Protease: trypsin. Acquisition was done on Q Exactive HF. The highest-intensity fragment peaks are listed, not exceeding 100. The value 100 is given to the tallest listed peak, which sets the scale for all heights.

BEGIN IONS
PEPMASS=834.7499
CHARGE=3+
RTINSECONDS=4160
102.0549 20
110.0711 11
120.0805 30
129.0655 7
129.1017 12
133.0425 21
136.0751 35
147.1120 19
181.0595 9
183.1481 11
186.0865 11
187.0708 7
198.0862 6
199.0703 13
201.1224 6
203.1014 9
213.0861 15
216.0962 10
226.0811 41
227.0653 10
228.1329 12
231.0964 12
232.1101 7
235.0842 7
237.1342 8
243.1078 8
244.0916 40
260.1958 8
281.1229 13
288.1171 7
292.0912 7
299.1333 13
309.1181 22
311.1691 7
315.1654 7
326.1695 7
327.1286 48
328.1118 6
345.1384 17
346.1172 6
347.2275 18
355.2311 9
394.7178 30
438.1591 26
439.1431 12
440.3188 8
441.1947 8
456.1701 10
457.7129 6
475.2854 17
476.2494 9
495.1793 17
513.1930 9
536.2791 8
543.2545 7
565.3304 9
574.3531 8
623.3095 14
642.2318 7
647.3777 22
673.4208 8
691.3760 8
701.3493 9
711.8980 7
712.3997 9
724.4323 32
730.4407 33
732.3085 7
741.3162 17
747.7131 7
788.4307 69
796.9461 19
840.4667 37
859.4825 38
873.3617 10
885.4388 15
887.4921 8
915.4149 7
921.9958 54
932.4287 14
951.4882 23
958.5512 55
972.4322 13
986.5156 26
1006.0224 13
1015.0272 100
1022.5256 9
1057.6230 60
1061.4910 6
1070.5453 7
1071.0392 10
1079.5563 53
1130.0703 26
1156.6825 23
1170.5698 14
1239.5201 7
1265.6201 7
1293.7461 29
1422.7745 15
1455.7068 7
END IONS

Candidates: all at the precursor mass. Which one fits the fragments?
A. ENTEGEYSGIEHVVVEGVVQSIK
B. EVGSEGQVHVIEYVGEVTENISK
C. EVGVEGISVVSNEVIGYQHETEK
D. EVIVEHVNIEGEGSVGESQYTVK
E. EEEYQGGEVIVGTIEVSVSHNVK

A, i.e. ENTEGEYSGIEHVVVEGVVQSIK.

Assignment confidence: confident
Fragment matches:
- y1, 147.1120
- y2, 260.1958
- y3, 347.2275
- y4, 475.2854
- y5, 574.3531
- y6, 673.4208
- y7, 730.4407
- y8, 859.4825
- y9, 958.5512
- y10, 1057.6230
- y11, 1156.6825
- y12, 1293.7461
- y12(2+), 647.3777
- y13(2+), 711.8980
- y15(2+), 796.9461
- y16(2+), 840.4667
- y17(2+), 921.9958
- y18(2+), 986.5156
- y19(2+), 1015.0272
- y20(2+), 1079.5563
- y21(2+), 1130.0703
- b2, 244.0916
- b3, 345.1384
- b17(2+), 915.4149
- y1-18, 129.1017
- y15-17(2+), 788.4307
- y19-18(2+), 1006.0224
- y20-18(2+), 1070.5453
- y20-17(2+), 1071.0392
- b2-18, 226.0811
- b2-17, 227.0653
- b3-18, 327.1286
- b3-17, 328.1118
- b4-18, 456.1701
- b5-18, 513.1930
- b6-18, 642.2318
- a1, 102.0549
- a2, 216.0962
- internal EG, 187.0708
- internal SI, 201.1224
- internal TE-28, 203.1014
- internal TE-18, 213.0861
- internal VQ, 228.1329
- internal TE, 231.0964
- internal HV, 237.1342
- internal TEG, 288.1171
- internal VQS, 315.1654
- immonium H, 110.0711
- immonium Y, 136.0751
- y13(2+)+i, 712.3997